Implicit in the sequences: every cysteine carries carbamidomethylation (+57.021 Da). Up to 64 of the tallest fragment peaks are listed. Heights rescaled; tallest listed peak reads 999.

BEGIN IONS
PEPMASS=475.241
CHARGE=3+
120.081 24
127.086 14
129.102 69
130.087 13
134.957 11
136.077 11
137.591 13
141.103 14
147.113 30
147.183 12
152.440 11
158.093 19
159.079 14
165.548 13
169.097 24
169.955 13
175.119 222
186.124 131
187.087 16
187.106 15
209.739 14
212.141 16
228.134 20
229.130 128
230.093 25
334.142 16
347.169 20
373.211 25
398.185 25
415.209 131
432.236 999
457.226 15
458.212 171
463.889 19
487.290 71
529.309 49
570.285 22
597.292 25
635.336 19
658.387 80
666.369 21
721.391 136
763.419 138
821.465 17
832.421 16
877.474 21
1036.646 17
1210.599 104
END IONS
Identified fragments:
  120.081 immonium F
  129.102 y1-H2O
  130.087 y1-NH3
  147.113 y1
  186.124 a2
  187.106 y3 2+
  334.142 int ADF
  373.211 y3
  529.309 y4
  570.285 y9 2+
  597.292 y10-NH3 2+
  666.369 y5
  763.419 y6
  877.474 y7
  1210.599 y10
Proposed peptide: NVADFNPHRPEK
Estimated probability: 99%
Molecular formula: C62H94N20O19
Calculated mass: 1422.7004 Da
Share of listed intensity explained: 23%
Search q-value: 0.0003
Protein: Cytochrome c oxidase assembly factor 7 homolog (LOC113499274, A0A7E5W499)
Residues: 159-170
Organism: Trichoplusia ni
Measured neutral mass: 1422.701 Da

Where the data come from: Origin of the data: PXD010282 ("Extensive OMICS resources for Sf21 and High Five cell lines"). Species in the dataset: Spodoptera frugiperda and Trichoplusia ni. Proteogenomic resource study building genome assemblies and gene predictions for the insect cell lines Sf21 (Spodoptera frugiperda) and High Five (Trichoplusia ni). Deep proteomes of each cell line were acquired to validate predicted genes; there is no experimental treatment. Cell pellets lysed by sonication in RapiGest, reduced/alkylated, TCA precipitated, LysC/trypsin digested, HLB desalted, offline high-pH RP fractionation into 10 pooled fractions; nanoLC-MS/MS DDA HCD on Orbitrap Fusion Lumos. Digestion: trypsin. These are deconvoluted peaks, so an ion of higher charge, the precursor included, can appear at its 1+ m/z.